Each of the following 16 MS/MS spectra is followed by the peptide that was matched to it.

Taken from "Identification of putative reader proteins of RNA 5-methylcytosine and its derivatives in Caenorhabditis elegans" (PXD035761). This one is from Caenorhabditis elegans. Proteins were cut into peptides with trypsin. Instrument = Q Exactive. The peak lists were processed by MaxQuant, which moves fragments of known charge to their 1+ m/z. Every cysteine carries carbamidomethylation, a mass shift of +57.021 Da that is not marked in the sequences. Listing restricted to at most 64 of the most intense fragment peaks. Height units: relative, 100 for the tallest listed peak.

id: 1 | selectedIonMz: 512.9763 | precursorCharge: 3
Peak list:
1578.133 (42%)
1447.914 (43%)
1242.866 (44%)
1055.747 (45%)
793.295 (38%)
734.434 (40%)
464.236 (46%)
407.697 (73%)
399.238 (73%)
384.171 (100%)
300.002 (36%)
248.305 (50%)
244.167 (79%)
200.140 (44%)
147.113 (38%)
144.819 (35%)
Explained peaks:
y1: 147.113
y2: 244.167
y6: 734.434
b3: 399.238
Call: RIEIPPPTILYPK, probability 90%
Chemical formula: C74H121N17O18
Precursor error: -0.3 ppm
Bond coverage: 4 of 12

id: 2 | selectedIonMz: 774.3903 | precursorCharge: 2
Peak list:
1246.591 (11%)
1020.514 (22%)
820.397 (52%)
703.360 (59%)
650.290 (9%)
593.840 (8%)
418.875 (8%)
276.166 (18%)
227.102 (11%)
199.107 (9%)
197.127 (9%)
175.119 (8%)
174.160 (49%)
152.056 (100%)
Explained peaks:
y1: 175.119
y2: 276.166
y5: 650.290
y7: 820.397
y9: 1020.514
b2-H2O: 197.127
Call: LTSPESLGLMQDTR, probability 90%
Chemical formula: C64H110N18O24S
Precursor error: -0.0 ppm
Bond coverage: 5 of 13

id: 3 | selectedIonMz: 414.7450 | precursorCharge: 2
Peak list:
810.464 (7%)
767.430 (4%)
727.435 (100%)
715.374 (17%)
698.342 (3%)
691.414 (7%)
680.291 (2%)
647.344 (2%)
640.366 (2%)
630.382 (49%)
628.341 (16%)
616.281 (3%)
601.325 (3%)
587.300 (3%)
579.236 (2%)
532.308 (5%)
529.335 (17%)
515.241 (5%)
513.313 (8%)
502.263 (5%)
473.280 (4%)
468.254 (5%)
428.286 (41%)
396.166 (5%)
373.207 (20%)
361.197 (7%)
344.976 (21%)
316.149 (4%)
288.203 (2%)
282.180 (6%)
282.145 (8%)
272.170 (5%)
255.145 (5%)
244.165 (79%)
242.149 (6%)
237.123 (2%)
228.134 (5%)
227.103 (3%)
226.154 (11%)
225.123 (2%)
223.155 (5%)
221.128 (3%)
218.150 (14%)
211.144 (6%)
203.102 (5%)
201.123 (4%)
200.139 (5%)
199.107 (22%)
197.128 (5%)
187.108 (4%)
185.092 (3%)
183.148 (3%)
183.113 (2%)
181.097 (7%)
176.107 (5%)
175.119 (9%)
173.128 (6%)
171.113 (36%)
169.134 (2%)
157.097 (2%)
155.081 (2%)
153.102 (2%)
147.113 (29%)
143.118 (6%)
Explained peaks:
y1: 147.113
y2: 218.150
y4: 428.286
y5: 529.335
y6: 630.382
y7: 727.435
b2: 199.107
y2-H2O: 200.139
y2-NH3: 201.123
b2-H2O: 181.097
b3-H2O: 282.145
a2: 171.113
int(PL-CO): 183.148
int(TT-H2O): 185.092
int(TT): 203.102
int(PL): 211.144
int(PLA): 282.180
Call: TPTTPLAK, probability 99%
Chemical formula: C37H65N9O12
Precursor error: +0.2 ppm
Bond coverage: 6 of 7

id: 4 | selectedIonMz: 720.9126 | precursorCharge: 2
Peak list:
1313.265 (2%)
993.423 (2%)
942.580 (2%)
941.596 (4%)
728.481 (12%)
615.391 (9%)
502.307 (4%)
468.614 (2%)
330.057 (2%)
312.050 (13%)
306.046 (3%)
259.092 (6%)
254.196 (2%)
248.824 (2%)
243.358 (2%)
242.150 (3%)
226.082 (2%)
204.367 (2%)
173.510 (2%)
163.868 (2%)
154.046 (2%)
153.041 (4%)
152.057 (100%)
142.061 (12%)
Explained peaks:
y4: 502.307
y5: 615.391
y6: 728.481
y8: 941.596
b2: 259.092
Call: EELQNVIIAQRK, probability 90%
Chemical formula: C62H109N19O20
Precursor error: +0.7 ppm
Bond coverage: 5 of 11

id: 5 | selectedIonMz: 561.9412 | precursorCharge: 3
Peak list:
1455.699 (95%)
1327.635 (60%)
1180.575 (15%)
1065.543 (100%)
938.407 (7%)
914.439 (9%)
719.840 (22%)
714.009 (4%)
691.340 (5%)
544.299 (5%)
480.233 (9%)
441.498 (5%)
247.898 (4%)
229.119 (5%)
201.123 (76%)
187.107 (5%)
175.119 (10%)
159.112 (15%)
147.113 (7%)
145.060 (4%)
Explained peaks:
y1: 175.119
y9: 1065.543
y10: 1180.575
y11: 1327.635
y12: 1455.699
b2: 229.119
y12-NH3++: 719.840
a2: 201.123
int(SG): 145.060
Call: DLQFDSRFESGNLR, probability 90%
Chemical formula: C72H110N22O25
Precursor error: +0.3 ppm
Bond coverage: 5 of 13

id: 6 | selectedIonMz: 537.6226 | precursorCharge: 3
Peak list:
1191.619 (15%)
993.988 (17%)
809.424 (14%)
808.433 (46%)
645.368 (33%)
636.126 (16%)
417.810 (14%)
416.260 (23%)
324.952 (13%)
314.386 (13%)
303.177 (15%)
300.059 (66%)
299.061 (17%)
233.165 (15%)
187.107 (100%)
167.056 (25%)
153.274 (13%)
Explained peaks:
y2: 303.177
y3: 416.260
y5: 645.368
y6: 808.433
a2: 187.107
Call: DVFLQSLYTQLQR, probability 90%
Chemical formula: C73H115N19O22
Precursor error: -0.3 ppm
Bond coverage: 4 of 12

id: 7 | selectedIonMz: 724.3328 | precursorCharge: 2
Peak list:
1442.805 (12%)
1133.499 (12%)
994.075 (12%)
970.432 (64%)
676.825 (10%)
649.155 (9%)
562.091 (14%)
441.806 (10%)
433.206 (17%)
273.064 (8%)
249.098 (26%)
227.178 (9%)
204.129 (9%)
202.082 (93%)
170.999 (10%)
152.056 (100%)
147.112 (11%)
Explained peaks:
y1: 147.112
y8: 970.432
y9: 1133.499
b2: 202.082
Call: SNLYDSYIEESK, probability 90%
Chemical formula: C63H94N14O25
Precursor error: -0.3 ppm
Bond coverage: 4 of 11

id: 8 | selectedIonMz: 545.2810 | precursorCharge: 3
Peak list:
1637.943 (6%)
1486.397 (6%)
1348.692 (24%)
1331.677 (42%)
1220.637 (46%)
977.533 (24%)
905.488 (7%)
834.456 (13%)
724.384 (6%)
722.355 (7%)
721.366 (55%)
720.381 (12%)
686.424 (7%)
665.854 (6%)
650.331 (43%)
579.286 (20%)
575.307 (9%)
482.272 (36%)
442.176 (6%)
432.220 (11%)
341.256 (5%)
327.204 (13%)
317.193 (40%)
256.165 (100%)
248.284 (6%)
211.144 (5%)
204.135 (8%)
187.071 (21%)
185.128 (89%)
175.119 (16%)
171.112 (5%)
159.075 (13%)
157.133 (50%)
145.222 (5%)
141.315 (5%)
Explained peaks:
y1: 175.119
y7++: 482.272
y9++: 575.307
y10: 1220.637
y11: 1348.692
y12++: 724.384
b2: 187.071
y11-NH3: 1331.677
a2: 159.075
Call: DAVQAADYVEQLRR, probability 90%
Chemical formula: C69H112N22O24
Precursor error: -0.5 ppm
Bond coverage: 6 of 13

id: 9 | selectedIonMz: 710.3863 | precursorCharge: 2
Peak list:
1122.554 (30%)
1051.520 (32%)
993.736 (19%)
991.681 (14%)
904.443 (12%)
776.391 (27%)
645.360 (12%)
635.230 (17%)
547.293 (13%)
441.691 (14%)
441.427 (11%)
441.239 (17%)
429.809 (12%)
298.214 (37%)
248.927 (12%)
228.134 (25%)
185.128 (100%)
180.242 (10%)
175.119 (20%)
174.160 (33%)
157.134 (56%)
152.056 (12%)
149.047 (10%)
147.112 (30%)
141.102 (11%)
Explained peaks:
y1: 147.112
y5: 645.360
y6: 776.391
y7: 904.443
y8: 1051.520
y9: 1122.554
b2: 185.128
b3: 298.214
a2: 157.134
Call: ALIAFQMQQLEK, probability 99%
Chemical formula: C64H106N16O18S
Precursor error: -0.8 ppm
Bond coverage: 7 of 11

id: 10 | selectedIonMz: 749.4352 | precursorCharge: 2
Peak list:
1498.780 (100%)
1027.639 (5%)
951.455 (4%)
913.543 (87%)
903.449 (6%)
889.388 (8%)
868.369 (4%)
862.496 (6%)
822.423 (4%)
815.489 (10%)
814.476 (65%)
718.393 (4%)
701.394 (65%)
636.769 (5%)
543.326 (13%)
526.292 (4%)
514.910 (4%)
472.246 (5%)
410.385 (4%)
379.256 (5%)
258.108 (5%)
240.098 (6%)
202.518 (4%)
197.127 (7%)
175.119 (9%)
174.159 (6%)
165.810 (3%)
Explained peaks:
y1: 175.119
y5: 543.326
y7: 701.394
y8: 814.476
y9: 913.543
b4: 472.246
y5-NH3: 526.292
b2-H2O: 197.127
int(EQ-H2O): 240.098
int(EQ): 258.108
Call: LTEQIVIGTPGITR, probability 90%
Chemical formula: C66H116N18O21
Precursor error: -0.3 ppm
Bond coverage: 6 of 13

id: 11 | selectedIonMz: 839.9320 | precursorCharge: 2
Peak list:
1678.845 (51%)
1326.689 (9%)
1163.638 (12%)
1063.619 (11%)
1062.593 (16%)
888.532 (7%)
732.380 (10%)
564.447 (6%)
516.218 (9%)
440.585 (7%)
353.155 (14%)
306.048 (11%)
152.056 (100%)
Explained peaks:
y10: 1062.593
y11: 1163.638
y12: 1326.689
y13++: 732.380
b3: 353.155
b4: 516.218
p: 1678.845
Call: TNHYTPHVEGVSPLK, probability 90%
Chemical formula: C75H115N21O23
Precursor error: +1.2 ppm
Bond coverage: 4 of 14

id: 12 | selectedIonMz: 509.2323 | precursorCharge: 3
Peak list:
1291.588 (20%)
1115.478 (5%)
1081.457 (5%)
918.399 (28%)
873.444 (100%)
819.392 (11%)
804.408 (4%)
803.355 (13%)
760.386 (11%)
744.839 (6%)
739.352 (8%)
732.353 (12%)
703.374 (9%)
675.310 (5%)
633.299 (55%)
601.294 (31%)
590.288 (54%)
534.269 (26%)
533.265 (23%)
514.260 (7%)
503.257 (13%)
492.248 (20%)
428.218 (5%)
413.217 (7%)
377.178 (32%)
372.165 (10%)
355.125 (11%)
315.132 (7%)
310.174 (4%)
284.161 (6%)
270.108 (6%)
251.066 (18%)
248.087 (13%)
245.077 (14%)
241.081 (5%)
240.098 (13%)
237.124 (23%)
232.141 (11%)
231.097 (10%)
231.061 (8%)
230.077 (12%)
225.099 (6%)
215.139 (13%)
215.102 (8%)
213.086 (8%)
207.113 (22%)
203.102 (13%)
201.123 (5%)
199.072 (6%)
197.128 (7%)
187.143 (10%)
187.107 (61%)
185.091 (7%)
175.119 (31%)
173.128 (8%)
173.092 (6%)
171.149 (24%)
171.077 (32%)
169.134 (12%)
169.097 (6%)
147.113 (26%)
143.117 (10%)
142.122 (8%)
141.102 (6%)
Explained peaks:
y1: 147.113
y3: 413.217
y3++: 207.113
y4: 514.260
y5: 601.294
y8: 918.399
y9: 1081.457
b2: 215.139
b2-H2O: 197.128
b5-H2O: 590.288
a2: 187.143
Call: LTETYGEMSTHEK, probability 99%
Chemical formula: C64H100N16O25S
Precursor error: -1.0 ppm
Bond coverage: 7 of 12

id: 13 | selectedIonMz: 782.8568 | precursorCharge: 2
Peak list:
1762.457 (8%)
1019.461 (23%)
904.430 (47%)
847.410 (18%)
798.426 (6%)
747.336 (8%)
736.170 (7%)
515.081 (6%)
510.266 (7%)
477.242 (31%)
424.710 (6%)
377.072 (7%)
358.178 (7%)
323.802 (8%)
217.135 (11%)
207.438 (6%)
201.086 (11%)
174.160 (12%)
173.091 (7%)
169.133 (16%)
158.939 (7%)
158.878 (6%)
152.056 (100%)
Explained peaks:
y4: 477.242
y7: 847.410
y8: 904.430
y9: 1019.461
b3: 358.178
Call: [Gln->pyro-Glu]-QVFSTDGPCINSTR, probability 90%
Chemical formula: C65H101N19O24S
Precursor error: +0.2 ppm
Bond coverage: 5 of 13

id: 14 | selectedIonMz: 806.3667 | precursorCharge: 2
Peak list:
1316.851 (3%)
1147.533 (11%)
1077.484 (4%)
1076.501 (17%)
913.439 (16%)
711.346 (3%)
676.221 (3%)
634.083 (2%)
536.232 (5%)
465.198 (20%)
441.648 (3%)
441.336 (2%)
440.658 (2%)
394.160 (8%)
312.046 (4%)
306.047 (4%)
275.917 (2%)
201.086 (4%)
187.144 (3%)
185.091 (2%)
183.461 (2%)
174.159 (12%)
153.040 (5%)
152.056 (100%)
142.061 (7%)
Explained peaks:
y6: 711.346
y8: 913.439
y9: 1076.501
y10: 1147.533
b3: 394.160
b4: 465.198
b5: 536.232
Call: [Acetyl]-STYAAYTTSTYQGR, probability 90%
Chemical formula: C70H102N18O26
Precursor error: -1.5 ppm
Bond coverage: 5 of 13

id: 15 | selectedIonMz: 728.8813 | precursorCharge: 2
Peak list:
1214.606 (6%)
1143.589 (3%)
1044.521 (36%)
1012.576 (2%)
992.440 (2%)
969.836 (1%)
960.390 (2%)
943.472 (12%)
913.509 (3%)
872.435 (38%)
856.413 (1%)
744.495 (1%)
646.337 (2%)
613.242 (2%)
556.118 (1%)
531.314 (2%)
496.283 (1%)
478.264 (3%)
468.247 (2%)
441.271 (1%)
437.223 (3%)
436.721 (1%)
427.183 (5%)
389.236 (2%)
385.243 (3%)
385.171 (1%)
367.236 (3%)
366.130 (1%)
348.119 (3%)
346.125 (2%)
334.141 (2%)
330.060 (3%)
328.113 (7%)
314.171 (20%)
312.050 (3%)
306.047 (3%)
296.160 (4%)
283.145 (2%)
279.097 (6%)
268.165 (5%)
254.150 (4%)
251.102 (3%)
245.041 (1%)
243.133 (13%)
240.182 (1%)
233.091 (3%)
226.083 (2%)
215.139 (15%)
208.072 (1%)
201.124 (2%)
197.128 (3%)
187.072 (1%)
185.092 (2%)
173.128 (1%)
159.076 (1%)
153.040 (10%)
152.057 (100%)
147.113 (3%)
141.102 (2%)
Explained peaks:
y1: 147.113
y3: 389.236
y5: 531.314
y6: 646.337
y8: 872.435
y8++: 436.721
y9: 943.472
y10: 1044.521
y11: 1143.589
b2: 243.133
b3: 314.171
b3-H2O: 296.160
a2: 215.139
int(DA-CO): 159.076
int(VT-CO): 173.128
int(DA): 187.072
int(VT): 201.124
int(LAVT): 385.243
int(PEDAAE): 613.242
Call: ELAVTAPEDAAELK, probability 99%
Chemical formula: C63H105N15O24
Precursor error: +1.6 ppm
Bond coverage: 9 of 13

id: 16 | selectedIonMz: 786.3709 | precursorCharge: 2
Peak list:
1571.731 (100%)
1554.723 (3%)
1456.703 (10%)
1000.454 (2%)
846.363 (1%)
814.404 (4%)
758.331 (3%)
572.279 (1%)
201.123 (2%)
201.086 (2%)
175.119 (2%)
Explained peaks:
y1: 175.119
y4: 572.279
y6: 814.404
y11: 1456.703
b6: 758.331
b8: 1000.454
a2: 201.123
p: 1571.731
Call: DIEREDIEFYSR, probability 90%
Chemical formula: C68H102N18O25
Precursor error: +0.6 ppm
Bond coverage: 4 of 11